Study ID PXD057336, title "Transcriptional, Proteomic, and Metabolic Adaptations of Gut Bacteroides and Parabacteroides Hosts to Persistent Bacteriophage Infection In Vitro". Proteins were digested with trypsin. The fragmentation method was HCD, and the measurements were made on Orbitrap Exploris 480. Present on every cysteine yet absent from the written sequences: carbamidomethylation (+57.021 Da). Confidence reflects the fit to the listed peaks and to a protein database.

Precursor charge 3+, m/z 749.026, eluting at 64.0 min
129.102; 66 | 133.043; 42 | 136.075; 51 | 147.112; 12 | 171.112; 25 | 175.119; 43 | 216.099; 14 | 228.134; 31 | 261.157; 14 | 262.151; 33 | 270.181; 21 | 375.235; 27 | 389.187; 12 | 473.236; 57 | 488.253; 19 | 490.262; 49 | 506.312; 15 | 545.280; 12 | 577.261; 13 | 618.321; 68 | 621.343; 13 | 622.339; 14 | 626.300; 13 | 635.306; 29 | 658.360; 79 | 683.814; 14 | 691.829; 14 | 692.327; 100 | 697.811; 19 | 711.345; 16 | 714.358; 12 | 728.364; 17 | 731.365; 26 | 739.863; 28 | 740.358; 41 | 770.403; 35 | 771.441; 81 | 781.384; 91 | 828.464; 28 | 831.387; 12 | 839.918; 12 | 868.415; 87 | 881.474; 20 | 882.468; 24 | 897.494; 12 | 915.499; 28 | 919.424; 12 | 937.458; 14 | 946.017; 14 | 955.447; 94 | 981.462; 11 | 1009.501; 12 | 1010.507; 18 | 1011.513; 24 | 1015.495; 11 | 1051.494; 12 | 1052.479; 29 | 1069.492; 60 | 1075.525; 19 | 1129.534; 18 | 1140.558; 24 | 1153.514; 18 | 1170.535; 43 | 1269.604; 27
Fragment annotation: 955.447 is y8 | 781.384 is y6 | 868.415 is y7 | 771.441 is b7 | 658.360 is b6 | 618.321 is y5 | 1069.492 is y9 | 473.236 is y4-NH3 | 136.075 is immonium Y | 490.262 is y4 | 1170.535 is y10 | 175.119 is y1 | 133.043 is immonium C(cam) | 262.151 is y2 | 915.499 is b9 | 828.464 is b8 | 375.235 is y3 | 171.112 is GL internal | 270.181 is VGL internal | 1075.525 is b10 | 488.253 is b4 | 1153.514 is y10-NH3 | 216.099 is TN internal | 577.261 is y10-NH3^2+ | 545.280 is b5 | 897.494 is b9-H2O | 389.187 is b3
Ranking:
* KMEVGLIGSCTNSSYQDLSR, 99%
Modifications: only the fixed ones
Molecular formula: C92H153N27O34S2
Monoisotopic mass: 2244.0515 Da
Share of listed intensity explained: 58%
Backbone bonds with an ion: 17 of 19
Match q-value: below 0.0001
Residues the ladder does not order: K1-E3